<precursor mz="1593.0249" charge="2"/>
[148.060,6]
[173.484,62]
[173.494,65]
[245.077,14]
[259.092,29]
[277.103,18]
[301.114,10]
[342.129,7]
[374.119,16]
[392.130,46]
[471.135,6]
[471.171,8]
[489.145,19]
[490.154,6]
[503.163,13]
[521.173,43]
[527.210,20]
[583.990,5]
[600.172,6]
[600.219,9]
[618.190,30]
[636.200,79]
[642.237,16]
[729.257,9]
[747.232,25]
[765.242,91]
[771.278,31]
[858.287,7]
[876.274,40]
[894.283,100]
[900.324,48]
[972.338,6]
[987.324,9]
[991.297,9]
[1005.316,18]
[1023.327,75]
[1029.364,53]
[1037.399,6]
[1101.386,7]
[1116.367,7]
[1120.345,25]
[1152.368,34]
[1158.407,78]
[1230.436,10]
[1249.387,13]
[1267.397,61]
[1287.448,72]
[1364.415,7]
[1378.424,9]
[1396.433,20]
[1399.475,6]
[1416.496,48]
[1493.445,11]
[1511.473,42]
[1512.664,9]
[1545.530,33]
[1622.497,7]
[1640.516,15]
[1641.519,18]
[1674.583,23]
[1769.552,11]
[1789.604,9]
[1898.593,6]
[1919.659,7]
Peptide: NE[+57.0215]PEDEEEEEEEEDEDEEEEDEDEE
Reliability: unlikely, 35%
Not ruled out: NEPE[+57.0215]DEEEEEEEEDEDEEEEDEDEE [unlikely, 10%]
Observed mass: 3184.035 Da
Peak assignments (first sequence):
894.283  y7
765.242  y6
636.200  y5
1158.407  b9
1023.327  y8
1287.448  b10
1267.397  y10
1029.364  b8
1416.496  b11
900.324  b7
392.130  y3
521.173  y4
1511.473  y12
876.274  y7-H2O
1152.368  y9
1545.530  b12
771.278  b6
618.190  y5-H2O
259.092  y2-H2O
747.232  y6-H2O
1674.583  b13
1396.433  y11
527.210  b4
489.145  int EDED
1641.519  y13 isotope
277.103  y2
1005.316  y8-H2O
374.119  y3-H2O
642.237  b5
1640.516  y13
245.077  int ED
1249.387  y10-H2O
503.163  y4-H2O
1493.445  y12-H2O
1769.552  y14
301.114  b2
1378.424  y11-H2O
600.219  int PEDEE
1789.604  b14
729.257  int PEDEEE
471.171  int PEDE
1622.497  y13-H2O
342.129  int PED
1898.593  y15
148.060  y1
1399.475  b11-NH3

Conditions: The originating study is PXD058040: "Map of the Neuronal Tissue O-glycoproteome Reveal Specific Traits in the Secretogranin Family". This sample is of Homo sapiens origin. Sample details: strain: SH-SY5Y; material: conditioned culture medium (secretome); genotype: wild type; medium: serum-free RPMI. Peptides were produced with trypsin as the protease. Mass spectrometer Orbitrap Fusion, fragmentation HCD.